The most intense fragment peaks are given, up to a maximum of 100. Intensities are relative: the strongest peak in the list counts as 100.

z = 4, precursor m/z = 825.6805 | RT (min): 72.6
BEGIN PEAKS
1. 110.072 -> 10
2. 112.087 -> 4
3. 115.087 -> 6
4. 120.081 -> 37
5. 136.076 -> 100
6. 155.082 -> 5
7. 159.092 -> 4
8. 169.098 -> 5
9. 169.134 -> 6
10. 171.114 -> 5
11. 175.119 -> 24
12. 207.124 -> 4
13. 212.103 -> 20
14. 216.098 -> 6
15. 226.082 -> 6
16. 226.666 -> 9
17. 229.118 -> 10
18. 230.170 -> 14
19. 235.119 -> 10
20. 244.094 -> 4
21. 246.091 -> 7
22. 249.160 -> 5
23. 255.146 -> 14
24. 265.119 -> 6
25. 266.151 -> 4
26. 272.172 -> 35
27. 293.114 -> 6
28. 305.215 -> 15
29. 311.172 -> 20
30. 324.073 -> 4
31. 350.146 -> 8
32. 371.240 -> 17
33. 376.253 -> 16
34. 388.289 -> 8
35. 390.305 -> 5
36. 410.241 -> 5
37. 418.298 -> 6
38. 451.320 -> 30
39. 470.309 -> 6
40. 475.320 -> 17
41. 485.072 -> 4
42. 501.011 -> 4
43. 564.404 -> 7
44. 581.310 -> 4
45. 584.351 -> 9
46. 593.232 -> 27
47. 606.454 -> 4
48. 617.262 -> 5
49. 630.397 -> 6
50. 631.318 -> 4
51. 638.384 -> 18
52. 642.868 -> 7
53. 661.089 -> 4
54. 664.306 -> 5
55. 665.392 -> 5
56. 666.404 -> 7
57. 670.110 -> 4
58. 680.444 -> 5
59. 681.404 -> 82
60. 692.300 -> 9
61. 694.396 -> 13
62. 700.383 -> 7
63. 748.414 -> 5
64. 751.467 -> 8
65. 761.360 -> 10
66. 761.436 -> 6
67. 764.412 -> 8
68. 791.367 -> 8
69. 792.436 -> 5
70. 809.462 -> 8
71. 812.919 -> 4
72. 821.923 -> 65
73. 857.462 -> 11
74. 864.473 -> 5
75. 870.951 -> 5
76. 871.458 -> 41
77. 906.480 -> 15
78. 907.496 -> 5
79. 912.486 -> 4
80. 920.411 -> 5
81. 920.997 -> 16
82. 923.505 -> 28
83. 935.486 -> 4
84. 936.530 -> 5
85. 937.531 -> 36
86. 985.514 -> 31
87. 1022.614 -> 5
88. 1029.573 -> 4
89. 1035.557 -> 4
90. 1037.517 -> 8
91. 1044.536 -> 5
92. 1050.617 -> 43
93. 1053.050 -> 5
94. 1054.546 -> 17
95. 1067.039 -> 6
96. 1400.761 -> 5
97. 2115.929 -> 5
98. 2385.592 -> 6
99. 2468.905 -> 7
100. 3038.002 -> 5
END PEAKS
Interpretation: (tmtpro)-AVYLGELPHDQDVVEYIMNQPNVVPR
Estimated confidence: 0.99
Formula: C142[13C]7H232N36[15N]2O44S
Explained intensity: 71%
Source protein: UDP-glucose:glycoprotein glucosyltransferase 1 (UGGT1, Q9NYU2)
Order not fixed by the main ion series: G5-E6, P8-H9
Peak labels: 175.119 -> y1, 272.172 -> y2, 371.240 -> y3, 470.309 -> y4, 584.351 -> y5, 681.404 -> y6, 809.462 -> y7, 923.505 -> y8, 1054.546 -> y9, 376.253 -> b1, 475.320 -> b2, 638.384 -> b3, 751.467 -> b4, 937.531 -> b6, 1050.617 -> b7, 642.868 -> b9^2, 700.383 -> b10^2, 764.412 -> b11^2, 821.923 -> b12^2, 871.458 -> b13^2, 920.997 -> b14^2, 985.514 -> b15^2, 1067.039 -> b16^2, 255.146 -> y2-NH3, 792.436 -> y7-NH3, 906.480 -> y8-NH3, 1037.517 -> y9-NH3, 812.919 -> b12-H2O^2, 912.486 -> b14-NH3^2, 1022.614 -> a7, 171.114 -> int LG, 207.124 -> int PH-CO, 212.103 -> int PN, 216.098 -> int DQ-CO, 229.118 -> int VE, 235.119 -> int PH, 244.094 -> int DQ, 246.091 -> int MN, 265.119 -> int EY-CO, 293.114 -> int EY, 311.172 -> int PNV, 350.146 -> int PHD, 410.241 -> int PNVV, 593.232 -> int PHDQD, 692.300 -> int PHDQDV, 110.072 -> imm. H, 112.087 -> imm. R-NH3, 136.076 -> imm. Y, 305.215 -> cleaved tag

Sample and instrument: The sample material stems from Homo sapiens. Experimental condition: strain: LNCaP; material: nuclear lysate. For digestion, trypsin was used. Instrument: Orbitrap Exploris 480; fragmentation: HCD.